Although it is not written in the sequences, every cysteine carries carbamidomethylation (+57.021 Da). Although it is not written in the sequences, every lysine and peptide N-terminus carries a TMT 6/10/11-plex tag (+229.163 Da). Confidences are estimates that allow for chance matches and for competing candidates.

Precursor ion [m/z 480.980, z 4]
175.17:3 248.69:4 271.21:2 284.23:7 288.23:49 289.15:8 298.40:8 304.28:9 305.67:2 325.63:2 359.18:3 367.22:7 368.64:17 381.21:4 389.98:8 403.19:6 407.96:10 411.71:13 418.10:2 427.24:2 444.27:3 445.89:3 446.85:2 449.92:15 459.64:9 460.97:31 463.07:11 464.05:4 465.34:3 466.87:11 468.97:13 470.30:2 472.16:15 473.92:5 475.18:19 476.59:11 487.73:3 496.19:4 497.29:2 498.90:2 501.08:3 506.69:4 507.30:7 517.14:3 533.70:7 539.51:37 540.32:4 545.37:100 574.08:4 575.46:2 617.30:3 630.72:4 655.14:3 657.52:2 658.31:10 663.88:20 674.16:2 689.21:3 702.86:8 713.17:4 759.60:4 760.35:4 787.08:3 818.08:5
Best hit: HEVNQHEEDGNDLR, 0.99
Chemical formula: C75[13C]4H122N25[15N]O30 | Theoretical neutral mass: 1919.8925 Da | Explained intensity: 48% | Order not fixed by the main ion series: N4-E7
Fragment ions: y1 (175.17); y2 (288.23); y3 (403.19); y4 (517.14); y6 (689.21); y11^2+ (663.88); b1 (367.22); b2 (496.19); b3^2+ (298.40); b7^3+ (368.64); b8^3+ (411.71); b9^3+ (449.92); b10^2+ (702.86); b10^3+ (468.97); b12^3+ (545.37); precursor-H2O^4+ (476.59)

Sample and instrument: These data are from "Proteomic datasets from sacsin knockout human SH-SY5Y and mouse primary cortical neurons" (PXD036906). Sample: Mus musculus. The sample was digested using trypsin. These are CID spectra. Fragment m/z values are accurate only to about 0.5.